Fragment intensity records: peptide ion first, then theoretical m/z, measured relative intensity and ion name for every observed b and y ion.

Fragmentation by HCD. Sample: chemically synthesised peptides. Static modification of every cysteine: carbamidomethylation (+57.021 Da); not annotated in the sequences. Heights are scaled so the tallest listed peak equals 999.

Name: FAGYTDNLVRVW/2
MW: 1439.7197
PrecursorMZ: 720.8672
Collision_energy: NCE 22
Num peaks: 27
205.10 290 y1
219.11 450 b2
276.13 310 b3
304.17 360 y2
439.20 230 b4
460.27 739 y3
501.77 30 y8++
540.25 90 b5
559.34 450 y4
569.29 539 b10++
583.30 50 y9++
611.81 180 y10++
618.82 779 b11++
647.33 90 y11++
655.27 100 b6
672.42 140 y5
769.32 50 b7
786.46 190 y6
882.40 140 b8
901.49 370 y7
981.47 210 b9
1002.54 999 y8
1137.57 320 b10
1165.60 130 y9
1222.62 639 y10
1236.64 220 b11
1293.66 60 y11

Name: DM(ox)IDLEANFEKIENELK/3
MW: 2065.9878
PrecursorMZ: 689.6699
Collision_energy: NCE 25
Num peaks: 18
147.11 80 y1
260.20 70 y2
263.07 669 b2
376.15 110 b3
491.18 70 b4
503.28 100 y4
632.33 330 y5
661.80 30 b11++
667.85 120 y11++
732.37 130 y12++
733.31 50 b6
745.41 200 y6
788.91 170 y13++
804.34 60 b7
846.43 729 y14++
902.97 999 y15++
1263.66 60 y10
1334.70 50 y11

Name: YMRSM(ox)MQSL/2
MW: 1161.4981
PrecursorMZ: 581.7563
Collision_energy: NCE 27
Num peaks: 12
132.10 360 y1
219.13 849 y2
295.11 110 b2
408.66 130 b6++
451.21 250 b3
472.69 370 b7++
516.21 390 b8++
685.28 220 b5
816.32 989 b6
868.40 280 y7
944.38 999 b7
1031.41 290 b8

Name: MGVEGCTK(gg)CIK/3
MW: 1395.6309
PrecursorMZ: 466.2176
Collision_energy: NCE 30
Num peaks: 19
147.11 699 y1
189.07 579 b2
260.20 210 y2
288.14 190 b3
331.69 20 y4++
382.21 80 y5++
417.18 80 b4
420.23 709 y3
462.23 300 y6++
474.20 50 b5
490.74 290 y7++
555.26 370 y8++
604.79 450 y9++
633.30 430 y10++
662.37 529 y4
763.41 659 y5
923.44 420 y6
980.47 999 y7
1109.51 490 y8

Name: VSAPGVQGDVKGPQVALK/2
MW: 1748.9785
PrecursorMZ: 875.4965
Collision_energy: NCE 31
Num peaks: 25
147.11 70 y1
187.11 30 b2
260.20 80 y2
331.23 120 y3
412.22 40 b5
430.30 30 y4
511.29 40 b6
620.36 40 y12++
639.35 40 b7
655.41 50 y6
669.89 30 y13++
698.40 50 y14++
712.44 200 y7
746.93 999 y15++
782.45 210 y16++
825.96 40 y17++
840.53 90 y8
910.46 20 b10
939.60 100 y9
1054.63 30 y10
1095.58 20 b12
1111.65 190 y11
1239.71 100 y12
1395.80 30 y14
1492.85 40 y15

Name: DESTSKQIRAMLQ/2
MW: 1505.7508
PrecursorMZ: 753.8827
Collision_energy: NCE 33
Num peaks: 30
147.08 929 y1
245.08 999 b2
260.16 400 y2
332.11 290 b3
391.20 30 y3
433.16 40 b4
462.24 60 y4
494.29 110 y8++
520.19 40 b5
523.27 140 b9++
537.81 170 y9++
558.79 170 b10++
588.33 160 y10++
618.34 509 y5
624.31 280 b11++
631.85 509 y11++
648.28 30 b6
680.85 250 b12++
696.37 240 y12++
731.42 579 y6
776.34 130 b7
859.48 909 y7
889.43 50 b8
987.58 420 y8
1045.53 60 b9
1074.61 519 y9
1175.66 190 y10
1247.60 90 b11
1262.69 170 y11
1360.69 60 b12

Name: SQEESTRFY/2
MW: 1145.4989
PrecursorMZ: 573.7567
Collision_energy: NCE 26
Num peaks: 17
182.08 90 y1
216.10 999 b2
329.15 120 y2
345.14 210 b3
409.69 70 b7++
466.21 10 y7++
474.18 60 b4
483.22 30 b8++
485.25 70 y3
530.24 50 y8++
561.22 10 b5
586.30 110 y4
673.33 320 y5
802.37 350 y6
818.36 90 b7
931.42 889 y7
965.43 40 b8

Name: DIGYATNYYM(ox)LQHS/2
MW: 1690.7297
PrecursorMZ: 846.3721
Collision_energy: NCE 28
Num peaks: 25
229.12 509 b2
243.11 320 y2
286.14 999 b3
371.17 120 y3
449.20 260 b4
484.25 200 y4
520.24 190 b5
536.23 40 y8++
586.76 60 y9++
621.29 50 b6
622.27 40 y10++
631.29 270 y5
703.81 30 y11++
732.32 40 y12++
735.33 30 b7
793.85 30 b13++
794.35 539 y6
898.39 70 b8
957.41 340 y7
1071.46 380 y8
1172.50 579 y9
1208.49 20 b10
1243.54 559 y10
1406.60 50 y11
1463.63 150 y12

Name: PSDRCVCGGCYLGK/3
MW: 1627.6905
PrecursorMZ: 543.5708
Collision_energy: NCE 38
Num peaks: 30
147.11 460 y1
159.11 30 y3++
185.09 100 b2
204.13 999 y2
228.61 30 b4++
300.12 30 b3
308.63 160 b5++
317.22 320 y3
358.16 50 b6++
438.18 30 b7++
456.22 70 b4
466.69 40 b8++
480.28 120 y4
495.20 70 b9++
575.22 90 b10++
616.25 140 b5
640.31 50 y5
665.30 90 y11++
697.33 70 y6
715.32 180 b6
722.81 60 y12++
754.36 220 y7
766.33 480 y13++
875.35 50 b7
914.39 160 y8
932.37 50 b8
989.39 170 b9
1149.42 80 b10
1173.48 30 y10
1312.49 30 b11